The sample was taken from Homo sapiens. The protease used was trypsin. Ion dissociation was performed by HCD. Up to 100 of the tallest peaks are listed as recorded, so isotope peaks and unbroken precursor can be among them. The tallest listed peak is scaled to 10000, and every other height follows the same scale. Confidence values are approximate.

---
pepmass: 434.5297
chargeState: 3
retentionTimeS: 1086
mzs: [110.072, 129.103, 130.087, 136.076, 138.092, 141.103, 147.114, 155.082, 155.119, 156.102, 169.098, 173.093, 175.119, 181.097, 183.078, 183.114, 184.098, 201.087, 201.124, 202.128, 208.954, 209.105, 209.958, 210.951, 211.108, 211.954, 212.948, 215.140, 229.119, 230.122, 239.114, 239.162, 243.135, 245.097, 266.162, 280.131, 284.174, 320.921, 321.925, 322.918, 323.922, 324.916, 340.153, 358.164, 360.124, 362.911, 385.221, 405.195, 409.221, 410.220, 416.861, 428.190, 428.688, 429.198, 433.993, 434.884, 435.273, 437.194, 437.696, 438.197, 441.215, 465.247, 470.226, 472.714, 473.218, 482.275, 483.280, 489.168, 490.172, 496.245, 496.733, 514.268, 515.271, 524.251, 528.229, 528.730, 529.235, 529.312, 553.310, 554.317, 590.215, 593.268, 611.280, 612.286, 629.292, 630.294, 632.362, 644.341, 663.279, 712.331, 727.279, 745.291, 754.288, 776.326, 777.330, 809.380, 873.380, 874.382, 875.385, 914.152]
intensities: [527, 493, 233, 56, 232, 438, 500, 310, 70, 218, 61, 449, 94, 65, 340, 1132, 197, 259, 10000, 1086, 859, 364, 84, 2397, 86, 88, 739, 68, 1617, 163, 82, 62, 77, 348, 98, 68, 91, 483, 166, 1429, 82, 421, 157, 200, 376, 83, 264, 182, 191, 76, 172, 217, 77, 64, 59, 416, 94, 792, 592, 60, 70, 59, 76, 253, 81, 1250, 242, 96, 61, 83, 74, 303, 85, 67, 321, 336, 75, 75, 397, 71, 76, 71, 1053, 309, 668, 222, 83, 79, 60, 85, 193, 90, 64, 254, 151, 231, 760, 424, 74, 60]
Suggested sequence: DLEAPM(+15.99)DETHK
Posterior probability: 99%
Other possibilities: none close
Elemental formula: C53H84N14O22S
Calculated monoisotopic mass: 1300.5605 Da
Bonds covered: 9 of 10
Neutral mass: 1300.567 Da
Order not shown by the fragments: D1-L2
Fragment assignments: 147.114: y1; 284.174: y2; 385.221: y3; 514.268: y4; 629.292: y5; 776.326: y6; 873.380: y7; 437.194: y7++; 472.714: y8++; 229.119: b2; 358.164: b3; 129.103: y1-H2O; 130.087: y1-NH3; 266.162: y2-H2O; 611.280: y5-H2O; 712.331: y6-CH4SO; 809.380: y7-CH4SO; 405.195: y7-CH4SO++; 428.190: y7-H2O++; 528.229: y9-H2O++; 211.108: b2-H2O; 340.153: b3-H2O; 201.124: a2; 141.103: int. AP-CO; 169.098: int. AP; 173.093: int. EA-CO; 183.078: int. EA-H2O; 201.087: int. EA; 215.140: int. LE-CO; 239.114: int. TH; 243.135: int. LE; 245.097: int. PM(+15.99); 360.124: int. PM(+15.99)D; 489.168: int. PM(+15.99)DE; 590.215: int. PM(+15.99)DET; 727.279: int. PM(+15.99)DETH; 110.072: imm(H); 202.128: a2 isotope; 230.122: b2 isotope; 428.688: y7-H2O++ isotope; 437.696: y7++ isotope; 438.197: y7++ 2nd isotope; 473.218: y8++ isotope; 490.172: int. PM(+15.99)DE isotope; 515.271: y4 isotope; 528.730: y9-H2O++ isotope; 529.235: y9-H2O++ 2nd isotope; 612.286: y5-H2O isotope; 630.294: y5 isotope; 777.330: y6 isotope; 874.382: y7 isotope; 875.385: y7 2nd isotope